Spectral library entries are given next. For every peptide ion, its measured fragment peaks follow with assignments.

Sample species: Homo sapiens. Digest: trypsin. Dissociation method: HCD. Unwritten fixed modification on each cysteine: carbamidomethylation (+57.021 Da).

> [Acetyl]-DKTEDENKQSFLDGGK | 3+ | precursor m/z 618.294
m/z: 110.072 intensity: 0.110
m/z: 126.092 intensity: 1.000
m/z: 129.103 intensity: 0.334 ion: y1-H2O+
m/z: 130.087 intensity: 0.088 ion: y1-NH3+
m/z: 136.076 intensity: 0.111
m/z: 147.113 intensity: 0.156 ion: y1+
m/z: 171.113 intensity: 0.104
m/z: 199.109 intensity: 0.232
m/z: 203.103 intensity: 0.088 ion: TE-CO internal
m/z: 226.119 intensity: 0.090
m/z: 231.098 intensity: 0.143 ion: TE internal
m/z: 255.020 intensity: 0.102
m/z: 261.157 intensity: 0.559 ion: y3+
m/z: 269.113 intensity: 0.112 ion: b2-NH3+
m/z: 273.031 intensity: 0.211
m/z: 274.015 intensity: 0.101
m/z: 284.010 intensity: 0.204
m/z: 286.141 intensity: 0.428 ion: b2+
m/z: 297.031 intensity: 0.117
m/z: 315.042 intensity: 0.695
m/z: 376.184 intensity: 0.267 ion: y4+
m/z: 387.189 intensity: 0.138 ion: b3+
m/z: 471.990 intensity: 0.259
m/z: 489.270 intensity: 0.153 ion: y5+
m/z: 496.213 intensity: 0.191
m/z: 496.995 intensity: 0.396
m/z: 511.750 intensity: 0.090
m/z: 539.009 intensity: 0.123
m/z: 612.306 intensity: 0.088
m/z: 636.336 intensity: 0.197 ion: y6+
m/z: 669.322 intensity: 0.188 ion: y12++
m/z: 723.373 intensity: 0.426 ion: y7+
m/z: 724.845 intensity: 0.099 ion: y13-H2O++
m/z: 725.343 intensity: 0.117 ion: y13-H2O++ iso1
m/z: 733.846 intensity: 0.185 ion: y13++
m/z: 775.860 intensity: 0.196 ion: y14-NH3++
m/z: 784.370 intensity: 0.863 ion: y14++
m/z: 834.407 intensity: 0.178 ion: y8-NH3+
m/z: 851.429 intensity: 0.220 ion: y8+
m/z: 991.420 intensity: 0.142
Reliability: 0.99

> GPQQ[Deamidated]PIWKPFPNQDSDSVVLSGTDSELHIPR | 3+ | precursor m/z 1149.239
m/z: 204.086 intensity: 0.176
m/z: 272.171 intensity: 0.692 ion: y2+
m/z: 274.091 intensity: 0.162
m/z: 283.140 intensity: 0.139 ion: b3+
m/z: 366.139 intensity: 0.162
m/z: 385.255 intensity: 0.205 ion: y3+
m/z: 411.197 intensity: 0.214
m/z: 412.181 intensity: 0.281 ion: b4+
m/z: 522.314 intensity: 0.182 ion: y4+
m/z: 606.303 intensity: 0.118 ion: y11++
m/z: 622.322 intensity: 0.147 ion: b6+
m/z: 635.397 intensity: 0.155 ion: y5+
m/z: 808.404 intensity: 0.241 ion: b7+
m/z: 851.470 intensity: 0.269 ion: y7+
m/z: 936.498 intensity: 0.169 ion: b8+
m/z: 966.503 intensity: 0.152 ion: y8+
m/z: 1002.977 intensity: 0.128 ion: b18-H2O++
m/z: 1012.497 intensity: 0.194
m/z: 1061.515 intensity: 0.129 ion: b19++
m/z: 1067.542 intensity: 0.222 ion: y9+
m/z: 1124.566 intensity: 0.693 ion: y10+
m/z: 1133.552 intensity: 0.193 ion: y21++
m/z: 1143.561 intensity: 0.282 ion: p-NH3+++
m/z: 1144.209 intensity: 0.118
m/z: 1180.622 intensity: 0.184 ion: b10+
m/z: 1211.598 intensity: 1.000 ion: y11+
m/z: 1255.620 intensity: 0.227 ion: y23++
m/z: 1256.106 intensity: 0.424
m/z: 1319.661 intensity: 0.160 ion: y24++
m/z: 1324.683 intensity: 0.795 ion: y12+
m/z: 1412.689 intensity: 0.124 ion: y25++
m/z: 1413.713 intensity: 0.167
m/z: 1423.750 intensity: 0.557 ion: y13+
m/z: 1517.764 intensity: 0.320 ion: y27++
m/z: 1518.263 intensity: 0.729 ion: y27++ iso1
m/z: 1519.718 intensity: 0.240
m/z: 1531.232 intensity: 0.119 ion: b28++
m/z: 1531.729 intensity: 0.279 ion: b28++ iso1
m/z: 1532.183 intensity: 0.194
m/z: 1587.766 intensity: 0.164 ion: b29++
Reliability: 0.95

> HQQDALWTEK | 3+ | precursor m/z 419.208
m/z: 102.171 intensity: 0.170
m/z: 110.072 intensity: 0.355 ion: imm. H
m/z: 128.423 intensity: 0.181
m/z: 134.960 intensity: 0.184
m/z: 141.826 intensity: 0.167
m/z: 143.808 intensity: 0.169
m/z: 146.997 intensity: 0.185
m/z: 159.092 intensity: 0.802 ion: imm. W
m/z: 266.125 intensity: 0.305 ion: b2+
m/z: 276.155 intensity: 0.236 ion: y2+
m/z: 310.163 intensity: 0.172
m/z: 377.202 intensity: 0.715 ion: y3+
m/z: 394.184 intensity: 0.254 ion: b3+
m/z: 399.163 intensity: 0.193
m/z: 500.389 intensity: 0.192
m/z: 509.212 intensity: 0.878 ion: b4+
m/z: 545.277 intensity: 0.205 ion: y4-H2O+
m/z: 563.282 intensity: 0.979 ion: y4+
m/z: 580.243 intensity: 1.000 ion: b5+
m/z: 744.026 intensity: 0.227
m/z: 858.697 intensity: 0.204
m/z: 1042.623 intensity: 0.220
Reliability: 0.99

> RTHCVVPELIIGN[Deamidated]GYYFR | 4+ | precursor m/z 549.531
m/z: 136.076 intensity: 0.418 ion: imm. Y
m/z: 158.093 intensity: 0.061 ion: y1-NH3+
m/z: 175.119 intensity: 0.238 ion: y1+
m/z: 183.149 intensity: 0.203
m/z: 199.108 intensity: 0.191 ion: PE-CO internal
m/z: 199.181 intensity: 0.067
m/z: 227.103 intensity: 0.579 ion: PE internal
m/z: 264.129 intensity: 0.070
m/z: 278.127 intensity: 0.215 ion: b4++
m/z: 305.161 intensity: 0.116 ion: y2-NH3+
m/z: 313.663 intensity: 0.202
m/z: 322.188 intensity: 0.092 ion: y2+
m/z: 327.661 intensity: 0.427 ion: b5++
m/z: 340.187 intensity: 0.329 ion: PEL internal
m/z: 347.135 intensity: 0.059
m/z: 363.198 intensity: 0.143
m/z: 365.146 intensity: 0.090
m/z: 377.195 intensity: 0.571 ion: b6++
m/z: 425.721 intensity: 0.084 ion: b7++
m/z: 476.246 intensity: 0.117
m/z: 485.251 intensity: 0.178 ion: y3+
m/z: 490.243 intensity: 0.437 ion: b8++
m/z: 546.786 intensity: 0.056 ion: b9++
m/z: 555.246 intensity: 0.063 ion: b4+
m/z: 626.320 intensity: 0.074 ion: a5+
m/z: 648.313 intensity: 0.077 ion: y4+
m/z: 654.315 intensity: 0.207 ion: b5+
m/z: 705.336 intensity: 0.516 ion: y5+
m/z: 725.388 intensity: 0.236 ion: a6+
m/z: 753.383 intensity: 1.000 ion: b6+
m/z: 820.363 intensity: 0.273 ion: y6+
m/z: 859.373 intensity: 0.066
m/z: 860.363 intensity: 0.072 ion: y7-NH3+
m/z: 877.385 intensity: 0.938 ion: y7+
m/z: 886.523 intensity: 0.147
m/z: 951.483 intensity: 0.114 ion: a8+
m/z: 979.478 intensity: 0.600 ion: b8+
m/z: 990.470 intensity: 0.227 ion: y8+
m/z: 1064.566 intensity: 0.091 ion: a9+
m/z: 1092.562 intensity: 0.226 ion: b9+
Reliability: 0.99

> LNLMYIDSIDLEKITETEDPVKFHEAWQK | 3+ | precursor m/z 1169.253
m/z: 129.102 intensity: 0.061 ion: y1-H2O+
m/z: 136.075 intensity: 0.058 ion: imm. Y
m/z: 183.112 intensity: 0.072
m/z: 200.139 intensity: 0.082 ion: a2+
m/z: 211.107 intensity: 0.097 ion: b2-NH3+
m/z: 228.133 intensity: 1.000 ion: b2+
m/z: 258.143 intensity: 0.064 ion: y2-NH3+
m/z: 341.217 intensity: 0.793 ion: b3+
m/z: 359.173 intensity: 0.125 ion: NLM internal
m/z: 379.233 intensity: 0.120
m/z: 396.259 intensity: 0.081
m/z: 408.193 intensity: 0.097 ion: LMY internal
m/z: 461.251 intensity: 0.088 ion: y3+
m/z: 472.256 intensity: 0.116 ion: b4+
m/z: 504.280 intensity: 0.066
m/z: 522.236 intensity: 0.125 ion: NLMY internal
m/z: 532.286 intensity: 0.127 ion: y4+
m/z: 590.299 intensity: 0.065
m/z: 607.325 intensity: 0.067
m/z: 618.293 intensity: 0.094 ion: b5-NH3+
m/z: 635.331 intensity: 0.314
m/z: 661.329 intensity: 0.081 ion: y5+
m/z: 798.387 intensity: 0.102 ion: y6+
m/z: 945.453 intensity: 0.103 ion: y7+
m/z: 1012.171 intensity: 0.058
m/z: 1043.532 intensity: 0.061 ion: y17++
m/z: 1073.548 intensity: 0.070 ion: y8+
m/z: 1164.591 intensity: 0.095 ion: y19++
m/z: 1222.112 intensity: 0.105 ion: y20++
m/z: 1269.670 intensity: 0.360 ion: y10+
m/z: 1322.171 intensity: 0.152 ion: y22++
m/z: 1371.175 intensity: 0.082 ion: y23-NH3++
m/z: 1379.677 intensity: 0.265 ion: y23++
m/z: 1427.721 intensity: 0.073
m/z: 1436.219 intensity: 0.230 ion: y24++
m/z: 1509.238 intensity: 0.070 ion: y25-NH3++
m/z: 1509.768 intensity: 0.061
m/z: 1517.754 intensity: 0.242 ion: y25++
m/z: 1583.275 intensity: 0.096 ion: y26++
m/z: 1844.880 intensity: 0.061 ion: y15+
Reliability: 0.99